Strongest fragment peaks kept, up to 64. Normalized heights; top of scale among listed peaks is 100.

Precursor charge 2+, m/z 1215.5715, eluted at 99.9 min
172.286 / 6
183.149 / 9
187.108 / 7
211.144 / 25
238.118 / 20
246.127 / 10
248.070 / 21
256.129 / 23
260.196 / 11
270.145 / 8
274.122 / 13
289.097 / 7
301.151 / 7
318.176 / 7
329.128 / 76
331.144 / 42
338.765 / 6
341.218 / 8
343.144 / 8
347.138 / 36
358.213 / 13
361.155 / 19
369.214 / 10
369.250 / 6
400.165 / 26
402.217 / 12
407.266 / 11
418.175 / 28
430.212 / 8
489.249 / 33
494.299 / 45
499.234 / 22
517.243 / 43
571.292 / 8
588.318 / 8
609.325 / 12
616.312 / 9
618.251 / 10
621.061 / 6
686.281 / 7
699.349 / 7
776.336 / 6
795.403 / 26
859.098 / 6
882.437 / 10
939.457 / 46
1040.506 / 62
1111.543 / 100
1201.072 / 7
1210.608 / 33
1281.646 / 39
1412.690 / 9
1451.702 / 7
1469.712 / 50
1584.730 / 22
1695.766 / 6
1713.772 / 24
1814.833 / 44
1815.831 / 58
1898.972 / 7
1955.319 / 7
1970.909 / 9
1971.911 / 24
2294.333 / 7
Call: VSC[Carbamidomethyl]LGVTEDGMAVATGSWDSFLK 0.99
Mods: carbamidomethylation on C3; Theoretical neutral mass: 2429.1243 Da; Error: +1.7 ppm; Intensity explained: 78%; Bonds covered: 20 of 22; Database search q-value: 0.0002; Order not shown by the fragments: V1-S2, L22-K23
Fragment matches:
172.286 / 6 ?
183.149 / 9 ?
187.108 / 7 b2
211.144 / 25 ?
238.118 / 20 ?
246.127 / 10 internal C[Carbamidomethyl]L-CO
248.070 / 21 internal SC[Carbamidomethyl]
256.129 / 23 ?
260.196 / 11 y2
270.145 / 8 ?
274.122 / 13 internal C[Carbamidomethyl]L
289.097 / 7 ?
301.151 / 7 ?
318.176 / 7 ?
329.128 / 76 b3-H2O
331.144 / 42 internal C[Carbamidomethyl]LG
338.765 / 6 ?
341.218 / 8 ?
343.144 / 8 internal SC[Carbamidomethyl]L-H2O
347.138 / 36 b3
358.213 / 13 ?
361.155 / 19 internal SC[Carbamidomethyl]L
369.214 / 10 ?
369.250 / 6 ?
400.165 / 26 ?
402.217 / 12 ?
407.266 / 11 y3
418.175 / 28 internal SC[Carbamidomethyl]LG
430.212 / 8 internal C[Carbamidomethyl]LGV
489.249 / 33 a5
494.299 / 45 y4
499.234 / 22 b5-H2O
517.243 / 43 b5
571.292 / 8 ?
588.318 / 8 a6
609.325 / 12 y5
616.312 / 9 b6
618.251 / 10 ?
621.061 / 6 ?
686.281 / 7 ?
699.349 / 7 b7-H2O
776.336 / 6 ?
795.403 / 26 y6
859.098 / 6 ?
882.437 / 10 y7
939.457 / 46 y8
1040.506 / 62 y9
1111.543 / 100 y10
1201.072 / 7 ?
1210.608 / 33 y11
1281.646 / 39 y12
1412.690 / 9 y13
1451.702 / 7 y14-H2O
1469.712 / 50 y14
1584.730 / 22 y15
1695.766 / 6 y16-H2O
1713.772 / 24 y16
1814.833 / 44 y17
1815.831 / 58 y17 M+1
1898.972 / 7 ?
1955.319 / 7 ?
1970.909 / 9 y19
1971.911 / 24 ?
2294.333 / 7 ?

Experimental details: Proteins were subjected to digestion with trypsin. The instrument was Q Exactive.